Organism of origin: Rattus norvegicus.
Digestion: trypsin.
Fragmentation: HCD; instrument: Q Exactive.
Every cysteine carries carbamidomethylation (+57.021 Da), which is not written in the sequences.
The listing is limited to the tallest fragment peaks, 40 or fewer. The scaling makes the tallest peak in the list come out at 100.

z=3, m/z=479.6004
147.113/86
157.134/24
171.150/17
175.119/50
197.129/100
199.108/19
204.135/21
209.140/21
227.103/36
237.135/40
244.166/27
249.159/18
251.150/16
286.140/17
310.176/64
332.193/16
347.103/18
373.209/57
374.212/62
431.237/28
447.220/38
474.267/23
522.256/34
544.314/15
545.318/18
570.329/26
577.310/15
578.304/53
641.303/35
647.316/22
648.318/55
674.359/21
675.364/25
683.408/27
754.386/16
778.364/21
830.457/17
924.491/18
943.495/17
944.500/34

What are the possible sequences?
{"KGEVVGLLGHN[Deamidated]GAGK": "99%"}

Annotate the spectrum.
  147.11 y1
  199.11 b4-NH3^2+
  204.14 y2
  286.14 GEV internal
  332.19 y4
  447.22 y5
  570.33 b6
  641.30 y7
  683.41 b7
  754.39 y8
  924.49 y10

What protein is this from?
ATP-binding cassette, subfamily A (ABC1), member 8a (Abca8a, D3ZCF8), residues 1318 to 1332 (not unique: other genes encoding it, 1).